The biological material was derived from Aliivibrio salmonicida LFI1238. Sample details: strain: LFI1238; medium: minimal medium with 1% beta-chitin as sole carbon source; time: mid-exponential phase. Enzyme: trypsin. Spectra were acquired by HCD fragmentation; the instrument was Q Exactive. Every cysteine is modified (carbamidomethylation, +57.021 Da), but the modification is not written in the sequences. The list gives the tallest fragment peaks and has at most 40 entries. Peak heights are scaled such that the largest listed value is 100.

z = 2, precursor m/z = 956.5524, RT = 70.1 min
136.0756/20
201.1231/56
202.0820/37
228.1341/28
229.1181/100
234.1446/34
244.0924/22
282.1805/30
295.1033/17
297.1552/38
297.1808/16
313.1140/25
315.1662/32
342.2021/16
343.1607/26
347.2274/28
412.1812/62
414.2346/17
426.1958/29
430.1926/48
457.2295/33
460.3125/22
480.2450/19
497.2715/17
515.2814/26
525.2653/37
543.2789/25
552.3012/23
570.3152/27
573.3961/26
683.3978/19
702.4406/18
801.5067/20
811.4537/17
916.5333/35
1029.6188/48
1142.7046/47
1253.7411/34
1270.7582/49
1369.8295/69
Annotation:
201.1231	a2
202.0820	internal NS
228.1341	internal VQ
229.1181	b2
234.1446	y2
244.0924	internal EN
315.1662	a3
342.2021	internal LLD
343.1607	b3
347.2274	y3
412.1812	b4-18
414.2346	internal NSIV
430.1926	b4
457.2295	internal LDVE
460.3125	y4
515.2814	a5
525.2653	b5-18
543.2789	b5
573.3961	y5
702.4406	y6
801.5067	y7
916.5333	y8
1029.6188	y9
1142.7046	y10
1253.7411	y11-17
1270.7582	y11
1369.8295	y12
Peptide: VENSIVQLLDVELLLSK
P(correct): 0.99
Formula: C86H150N20O28 | Monoisotopic mass: 1911.0928 Da | Explained intensity: 77% | Cleavages seen: 14 of 16 | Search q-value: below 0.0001 | From protein: Chemotaxis protein, CheW-like (VSAL_II0498, B6ERC0) | Residues: 130-146 | Residues whose order the peaks leave open: V1-E2, S16-K17